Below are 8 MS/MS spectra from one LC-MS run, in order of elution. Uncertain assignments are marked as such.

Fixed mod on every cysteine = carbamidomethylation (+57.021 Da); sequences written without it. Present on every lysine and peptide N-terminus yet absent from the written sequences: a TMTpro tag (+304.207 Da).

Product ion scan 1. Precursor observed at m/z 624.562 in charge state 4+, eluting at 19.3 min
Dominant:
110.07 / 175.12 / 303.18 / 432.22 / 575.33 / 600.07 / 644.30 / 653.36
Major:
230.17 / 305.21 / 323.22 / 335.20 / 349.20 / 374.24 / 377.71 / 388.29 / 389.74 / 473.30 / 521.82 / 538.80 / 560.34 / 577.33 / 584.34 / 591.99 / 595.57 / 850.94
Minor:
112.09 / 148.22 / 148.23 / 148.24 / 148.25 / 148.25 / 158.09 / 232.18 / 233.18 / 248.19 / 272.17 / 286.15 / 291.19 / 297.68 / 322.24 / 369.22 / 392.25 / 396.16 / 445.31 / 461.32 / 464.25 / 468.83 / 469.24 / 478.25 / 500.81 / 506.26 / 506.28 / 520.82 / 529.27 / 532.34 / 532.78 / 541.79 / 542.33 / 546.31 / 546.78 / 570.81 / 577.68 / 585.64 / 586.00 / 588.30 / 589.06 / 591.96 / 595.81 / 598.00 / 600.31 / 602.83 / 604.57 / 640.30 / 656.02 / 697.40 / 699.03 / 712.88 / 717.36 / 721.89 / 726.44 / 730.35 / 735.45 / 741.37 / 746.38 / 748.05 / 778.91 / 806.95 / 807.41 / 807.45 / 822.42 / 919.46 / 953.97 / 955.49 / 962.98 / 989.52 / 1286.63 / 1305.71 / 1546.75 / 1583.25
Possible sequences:
1) SVS[Phospho]HGSNHTQKPDEQR (prob. 0.65)
2) S[Phospho]VSHGSNHTQKPDEQR (prob. 0.30)
Taxon: Homo sapiens
Measured neutral mass: 2494.219 Da
Assignments under the best match: y1 (175.12) | y2 (303.18) | y3 (432.22) | y5 (644.30) | y6++ (538.80) | y7++ (602.83) | y8 (1305.71) | y8++ (653.36) | y9++ (721.89) | y10++ (778.91) | y11++ (822.42) | y12++ (850.94) | y13++ (919.46) | b1 (392.25) | y1-NH3 (158.09) | y2-NH3 (286.15) | y9-H2O++ (712.88) | y14-H3PO4++ (953.97) | b2-H2O (473.30) | b3-H3PO4 (560.34) | b3-H2O (640.30) | b4-H3PO4 (697.40) | b4-H3PO4++ (349.20) | b5-H3PO4++ (377.71) | b7-H3PO4 (955.49) | b7-H3PO4++ (478.25) | b8-H3PO4++ (546.78) | prec-H3PO4++++ (600.07) | internal HGSN (396.16) | Imm-H (110.07) | Imm-R-NH3 (112.09) | intact tag (305.21) | prec-H3PO4++++ isotope (600.31)

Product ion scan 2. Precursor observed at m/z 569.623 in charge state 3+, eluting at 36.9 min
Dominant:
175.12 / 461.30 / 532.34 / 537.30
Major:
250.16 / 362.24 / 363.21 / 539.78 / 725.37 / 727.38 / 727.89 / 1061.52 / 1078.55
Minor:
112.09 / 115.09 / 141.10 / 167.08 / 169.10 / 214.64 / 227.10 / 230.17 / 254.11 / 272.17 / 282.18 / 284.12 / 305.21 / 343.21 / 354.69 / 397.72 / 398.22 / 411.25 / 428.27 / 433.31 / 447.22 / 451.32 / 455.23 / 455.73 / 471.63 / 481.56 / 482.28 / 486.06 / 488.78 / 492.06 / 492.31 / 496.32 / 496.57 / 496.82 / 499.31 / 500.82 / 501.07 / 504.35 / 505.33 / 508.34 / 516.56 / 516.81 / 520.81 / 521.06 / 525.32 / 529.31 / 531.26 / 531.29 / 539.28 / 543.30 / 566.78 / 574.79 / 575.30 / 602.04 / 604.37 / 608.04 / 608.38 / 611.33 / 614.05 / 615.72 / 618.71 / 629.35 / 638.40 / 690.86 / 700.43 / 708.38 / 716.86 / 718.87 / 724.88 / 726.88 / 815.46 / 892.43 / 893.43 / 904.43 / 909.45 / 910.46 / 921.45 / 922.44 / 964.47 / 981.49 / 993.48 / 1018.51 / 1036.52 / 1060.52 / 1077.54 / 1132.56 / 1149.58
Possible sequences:
1) GVAPADS[Phospho]PEAPRR (prob. 0.99)
Mods: phosphorylation on S7
Calculated monoisotopic mass: 1705.8473 Da
Bonds covered: 9 of 12
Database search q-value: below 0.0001
Taxon: Homo sapiens
Measured neutral mass: 1705.847 Da
Stretches of unproven order: P4-A5, P8-E9, P11-R12
Assignments: y1 (175.12) | y3 (428.27) | y3++ (214.64) | y4 (499.31) | y4++ (250.16) | y6++ (363.21) | b1 (362.24) | b2 (461.30) | b3 (532.34) | b5 (700.43) | b6 (815.46) | y3-NH3 (411.25) | y4-NH3 (482.28) | y5-NH3 (611.33) | y6-NH3 (708.38) | y6-NH3++ (354.69) | y7-H3PO4++ (397.72) | y8-H3PO4 (909.45) | y8-H3PO4++ (455.23) | y10-H3PO4 (1077.54) | y10-H3PO4++ (539.28) | y11-H3PO4++ (574.79) | a2 (433.31) | a3 (504.35) | internal PAD (284.12) | Imm-R-NH3 (112.09) | intact tag (305.21) | y7-H3PO4++ isotope (398.22) | y8-H3PO4++ isotope (455.73) | y8-H3PO4 isotope (910.46)

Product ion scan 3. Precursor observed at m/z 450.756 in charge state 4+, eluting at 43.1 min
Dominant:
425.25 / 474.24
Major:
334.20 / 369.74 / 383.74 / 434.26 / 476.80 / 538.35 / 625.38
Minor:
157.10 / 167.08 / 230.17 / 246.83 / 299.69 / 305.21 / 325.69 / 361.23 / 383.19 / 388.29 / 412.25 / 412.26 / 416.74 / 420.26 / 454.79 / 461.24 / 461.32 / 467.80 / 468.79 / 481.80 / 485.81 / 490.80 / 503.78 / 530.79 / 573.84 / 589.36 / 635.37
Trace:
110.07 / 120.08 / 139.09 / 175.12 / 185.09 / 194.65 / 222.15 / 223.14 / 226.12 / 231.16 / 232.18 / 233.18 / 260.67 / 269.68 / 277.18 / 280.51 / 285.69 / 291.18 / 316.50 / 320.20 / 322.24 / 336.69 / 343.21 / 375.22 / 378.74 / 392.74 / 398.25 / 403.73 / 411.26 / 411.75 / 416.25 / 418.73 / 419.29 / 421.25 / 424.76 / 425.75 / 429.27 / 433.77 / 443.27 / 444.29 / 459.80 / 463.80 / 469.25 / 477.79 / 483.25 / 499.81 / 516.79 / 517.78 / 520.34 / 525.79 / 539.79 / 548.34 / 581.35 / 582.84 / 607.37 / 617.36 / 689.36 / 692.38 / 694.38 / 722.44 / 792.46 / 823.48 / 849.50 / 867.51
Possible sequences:
1) RHS[Phospho]VTLPSSK (prob. 0.98)
Mods: phosphorylation on S3
Calculated monoisotopic mass: 1798.9952 Da
Bonds covered: 8 of 9
Taxon: Homo sapiens
Measured neutral mass: 1798.995 Da
Stretches of unproven order: S9-K10
Assignments: y2 (538.35) | y2++ (269.68) | y3 (625.38) | y4 (722.44) | y6++ (468.79) | b1 (461.32) | b1++ (231.16) | b2++ (299.69) | b3++ (383.19) | b5++ (483.25) | b6++ (539.79) | y2-H2O (520.34) | y2-H2O++ (260.67) | y3-H2O (607.37) | b2-NH3 (581.35) | b2-NH3++ (291.18) | b3-H3PO4++ (334.20) | b4-H3PO4++ (383.74) | b5-H3PO4 (867.51) | b5-H3PO4++ (434.26) | b5-H2O++ (474.24) | b6-H3PO4++ (490.80) | b6-H2O++ (530.79) | b8-H3PO4++ (582.84) | internal PS-CO (157.10) | internal PS-H2O (167.08) | internal PS (185.09) | internal VTLP (411.26) | Imm-H (110.07) | intact tag (305.21)

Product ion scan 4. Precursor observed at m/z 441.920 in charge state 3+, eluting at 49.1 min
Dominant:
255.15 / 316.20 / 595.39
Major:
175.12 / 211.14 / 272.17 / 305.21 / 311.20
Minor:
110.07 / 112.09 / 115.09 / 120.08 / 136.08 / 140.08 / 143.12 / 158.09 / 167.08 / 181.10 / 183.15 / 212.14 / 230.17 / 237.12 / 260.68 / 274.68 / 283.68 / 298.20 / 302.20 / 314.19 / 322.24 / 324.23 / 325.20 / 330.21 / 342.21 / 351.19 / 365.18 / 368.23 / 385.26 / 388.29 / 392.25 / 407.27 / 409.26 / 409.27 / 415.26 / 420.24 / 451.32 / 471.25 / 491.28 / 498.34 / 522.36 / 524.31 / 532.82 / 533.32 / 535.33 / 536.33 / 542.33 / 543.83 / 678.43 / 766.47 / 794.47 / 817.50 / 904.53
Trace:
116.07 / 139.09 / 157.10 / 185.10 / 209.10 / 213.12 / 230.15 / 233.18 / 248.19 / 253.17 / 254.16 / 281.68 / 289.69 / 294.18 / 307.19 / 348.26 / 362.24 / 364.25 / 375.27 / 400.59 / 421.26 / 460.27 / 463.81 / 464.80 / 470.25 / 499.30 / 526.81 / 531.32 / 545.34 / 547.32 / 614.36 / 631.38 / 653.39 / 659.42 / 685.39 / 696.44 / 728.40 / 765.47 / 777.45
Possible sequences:
1) SRT[Phospho]PLLPR (prob. 0.99)
Mods: phosphorylation on T3
Calculated monoisotopic mass: 1322.7396 Da
Bonds covered: 7 of 7
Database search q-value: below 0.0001
Taxon: Homo sapiens
Measured neutral mass: 1322.738 Da
Stretches of unproven order: none
Assignments: y1 (175.12) | y2 (272.17) | y3 (385.26) | y4 (498.34) | y5 (595.39) | y5++ (298.20) | b1 (392.25) | b2++ (274.68) | b3++ (365.18) | b5++ (470.25) | y1-NH3 (158.09) | y2-H2O (254.16) | y2-NH3 (255.15) | y3-NH3 (368.23) | y6-H3PO4 (678.43) | b2-NH3 (531.32) | b3-H3PO4 (631.38) | b3-H3PO4++ (316.20) | b5-H3PO4++ (421.26) | a1 (364.25) | prec-H3PO4+++ (409.26) | internal PL-CO (183.15) | internal PL (211.14) | internal PLL (324.23) | Imm-R-NH3 (112.09) | intact tag (305.21)

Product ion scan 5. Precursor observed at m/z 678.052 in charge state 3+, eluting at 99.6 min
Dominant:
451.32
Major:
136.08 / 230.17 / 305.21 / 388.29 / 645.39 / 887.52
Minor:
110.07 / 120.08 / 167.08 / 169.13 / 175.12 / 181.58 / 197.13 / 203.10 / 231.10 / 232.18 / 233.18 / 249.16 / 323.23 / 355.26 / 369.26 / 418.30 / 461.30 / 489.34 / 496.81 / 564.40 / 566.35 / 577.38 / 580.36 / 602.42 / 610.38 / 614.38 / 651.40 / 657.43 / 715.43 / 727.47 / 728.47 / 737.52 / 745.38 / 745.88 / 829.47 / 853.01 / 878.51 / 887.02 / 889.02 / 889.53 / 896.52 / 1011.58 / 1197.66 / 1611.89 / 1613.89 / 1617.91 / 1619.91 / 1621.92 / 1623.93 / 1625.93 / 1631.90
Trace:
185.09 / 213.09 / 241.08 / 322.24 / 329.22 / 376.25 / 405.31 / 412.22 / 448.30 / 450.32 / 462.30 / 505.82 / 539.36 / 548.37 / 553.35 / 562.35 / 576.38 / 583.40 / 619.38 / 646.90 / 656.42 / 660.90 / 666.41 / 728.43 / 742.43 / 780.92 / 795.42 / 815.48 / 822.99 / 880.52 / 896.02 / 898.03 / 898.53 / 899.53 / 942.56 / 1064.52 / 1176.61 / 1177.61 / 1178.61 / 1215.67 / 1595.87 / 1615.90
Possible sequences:
1) KWS[Phospho]LNTYK (prob. 0.99)
Mods: phosphorylation on S3
Calculated monoisotopic mass: 2031.1376 Da
Bonds covered: 7 of 7
Taxon: Homo sapiens
Measured neutral mass: 2031.134 Da
Stretches of unproven order: none
Assignments: y1 (451.32) | y2 (614.38) | y3 (715.43) | y4 (829.47) | y5 (942.56) | b1 (737.52) | b1++ (369.26) | b2++ (462.30) | y6-H3PO4 (1011.58) | y7-H3PO4 (1197.66) | b3-H3PO4++ (496.81) | b4-H3PO4++ (553.35) | b5-H3PO4++ (610.38) | b6-H3PO4++ (660.90) | b7-H3PO4++ (742.43) | prec-H3PO4+++ (645.39) | Imm-Y (136.08) | intact tag (305.21)

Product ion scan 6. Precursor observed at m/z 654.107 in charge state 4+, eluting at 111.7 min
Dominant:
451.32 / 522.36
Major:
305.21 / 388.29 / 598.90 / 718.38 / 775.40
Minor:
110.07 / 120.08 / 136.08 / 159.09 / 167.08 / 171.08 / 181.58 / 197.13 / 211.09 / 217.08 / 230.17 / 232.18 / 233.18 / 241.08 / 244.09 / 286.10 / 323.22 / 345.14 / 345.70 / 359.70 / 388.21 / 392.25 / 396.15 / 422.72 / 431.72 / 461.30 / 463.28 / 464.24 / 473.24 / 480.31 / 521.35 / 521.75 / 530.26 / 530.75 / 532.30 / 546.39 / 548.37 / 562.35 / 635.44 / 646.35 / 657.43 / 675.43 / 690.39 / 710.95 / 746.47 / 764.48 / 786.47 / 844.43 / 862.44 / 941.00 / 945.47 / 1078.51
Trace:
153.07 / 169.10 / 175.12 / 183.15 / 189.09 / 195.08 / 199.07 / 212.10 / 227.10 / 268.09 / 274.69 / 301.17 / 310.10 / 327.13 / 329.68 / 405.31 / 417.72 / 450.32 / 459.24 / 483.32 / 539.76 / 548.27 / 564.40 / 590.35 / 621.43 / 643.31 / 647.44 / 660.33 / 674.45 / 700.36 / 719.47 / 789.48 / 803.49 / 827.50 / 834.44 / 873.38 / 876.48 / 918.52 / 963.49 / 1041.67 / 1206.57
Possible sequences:
1) SAS[Phospho]WGSTDQLKEIAK (prob. 0.99)
Mods: phosphorylation on S3
Calculated monoisotopic mass: 2612.4033 Da
Bonds covered: 10 of 14
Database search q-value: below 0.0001
Taxon: Homo sapiens
Measured neutral mass: 2612.399 Da
Stretches of unproven order: S3-G5, T7-D8, Q9-L10
Assignments: y1 (451.32) | y2 (522.36) | y3 (635.44) | y4 (764.48) | y5++ (598.90) | y7++ (719.47) | y9++ (827.50) | b1 (392.25) | b2 (463.28) | b5 (873.38) | y4-H2O (746.47) | y7-NH3++ (710.95) | b3-H3PO4 (532.30) | b4-H3PO4 (718.38) | b5-H3PO4 (775.40) | b6-H3PO4 (862.44) | b7-H3PO4 (963.49) | b8-H3PO4 (1078.51) | b9-H3PO4 (1206.57) | b11-H3PO4++ (876.48) | b12-H3PO4++ (941.00) | internal ST-H2O (171.08) | internal ST (189.09) | internal TD-H2O (199.07) | internal TD (217.08) | internal DQ (244.09) | internal TDQ-H2O (327.13) | internal TDQ (345.14) | internal LK (546.39) | internal KE (562.35) | internal LKE-H2O (657.43) | internal QLK (674.45) | internal LKE (675.43) | internal DQLK (789.48) | internal QLKE (803.49) | Imm-W (159.09) | intact tag (305.21)

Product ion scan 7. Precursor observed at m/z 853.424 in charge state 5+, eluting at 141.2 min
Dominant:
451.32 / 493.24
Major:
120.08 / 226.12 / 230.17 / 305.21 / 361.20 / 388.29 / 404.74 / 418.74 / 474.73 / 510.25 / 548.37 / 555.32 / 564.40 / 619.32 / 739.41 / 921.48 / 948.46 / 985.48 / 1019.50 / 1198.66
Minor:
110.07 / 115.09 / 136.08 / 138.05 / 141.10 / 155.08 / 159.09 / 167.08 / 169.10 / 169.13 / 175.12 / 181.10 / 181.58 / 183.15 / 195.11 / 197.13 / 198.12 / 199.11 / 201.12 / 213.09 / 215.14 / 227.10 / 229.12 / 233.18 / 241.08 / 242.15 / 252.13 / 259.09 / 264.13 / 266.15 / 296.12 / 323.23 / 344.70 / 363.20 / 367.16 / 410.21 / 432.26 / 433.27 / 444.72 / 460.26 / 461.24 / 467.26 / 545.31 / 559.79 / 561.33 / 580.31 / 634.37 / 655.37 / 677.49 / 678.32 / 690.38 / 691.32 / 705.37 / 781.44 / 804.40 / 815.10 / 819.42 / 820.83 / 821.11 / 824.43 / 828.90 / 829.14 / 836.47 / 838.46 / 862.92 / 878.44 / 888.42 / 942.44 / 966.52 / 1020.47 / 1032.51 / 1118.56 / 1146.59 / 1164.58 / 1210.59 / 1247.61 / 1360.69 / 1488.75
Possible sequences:
1) QQEEEAVELQPPPPAPLS[Phospho]PPPPAPTAPQPPGDPLM[Oxidation]SR (prob. 0.80)
2) QQEEEAVELQPPPPAPLSPPPPAPT[Phospho]APQPPGDPLM[Oxidation]SR (prob. 0.10)
Taxon: Homo sapiens
Measured neutral mass: 4262.084 Da
Assignments under the best match: y1 (175.12) | y5 (619.32) | y8 (888.42) | y8++ (444.72) | y9 (985.48) | y9++ (493.24) | y11 (1210.59) | b1 (433.27) | b2 (561.33) | b3 (690.38) | b4 (819.42) | b5 (948.46) | b6 (1019.50) | b7 (1118.56) | b8 (1247.61) | b9 (1360.69) | b10 (1488.75) | y5-CH4SO (555.32) | y8-CH4SO (824.43) | y9-CH4SO (921.48) | y9-CH4SO++ (461.24) | y11-CH4SO (1146.59) | internal PPG (252.13) | internal PPA (266.15) | internal PPPA (363.20) | internal PPGD (367.16) | internal PPPPA (460.26) | intact tag (305.21)

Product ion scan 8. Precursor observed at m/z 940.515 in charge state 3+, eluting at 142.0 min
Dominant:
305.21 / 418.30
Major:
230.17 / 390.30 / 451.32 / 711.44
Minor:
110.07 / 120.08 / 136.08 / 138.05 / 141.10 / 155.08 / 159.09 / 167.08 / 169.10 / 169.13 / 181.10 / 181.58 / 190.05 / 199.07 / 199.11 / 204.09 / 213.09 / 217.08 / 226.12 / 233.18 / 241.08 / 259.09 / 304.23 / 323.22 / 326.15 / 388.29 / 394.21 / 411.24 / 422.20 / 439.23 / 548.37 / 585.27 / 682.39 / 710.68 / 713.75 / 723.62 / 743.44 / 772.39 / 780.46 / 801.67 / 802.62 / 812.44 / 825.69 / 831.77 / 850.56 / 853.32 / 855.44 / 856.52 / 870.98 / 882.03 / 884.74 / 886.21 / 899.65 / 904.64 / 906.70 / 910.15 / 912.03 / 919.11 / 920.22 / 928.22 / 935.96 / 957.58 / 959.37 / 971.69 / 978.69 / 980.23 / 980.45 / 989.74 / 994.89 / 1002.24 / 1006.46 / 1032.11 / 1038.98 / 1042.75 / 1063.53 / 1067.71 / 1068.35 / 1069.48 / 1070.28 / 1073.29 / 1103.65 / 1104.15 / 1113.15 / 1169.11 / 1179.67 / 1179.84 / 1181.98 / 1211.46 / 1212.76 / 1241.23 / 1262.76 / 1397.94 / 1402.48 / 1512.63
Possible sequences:
1) IPGGNIYIS[Phospho]PLKS[Phospho]PYK (prob. 0.50)
2) IPGGNIY[Phospho]ISPLKS[Phospho]PYK (prob. 0.40)
Taxon: Homo sapiens
Measured neutral mass: 2818.523 Da
Assignments under the best match: y1 (451.32) | y3 (711.44) | b1 (418.30) | b5 (743.44) | b6 (856.52) | y4-H3PO4 (780.46) | y5-H3PO4 (1212.76) | a1 (390.30) | internal PGGN (326.15) | internal PGGNI (439.23) | Imm-Y (136.08) | intact tag (305.21)

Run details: Material from Homo sapiens was analysed. Conditions of this sample: material: cortical organoids. Digestion was done with trypsin. Fragmentation was carried out by HCD, with Orbitrap Fusion Lumos as the instrument.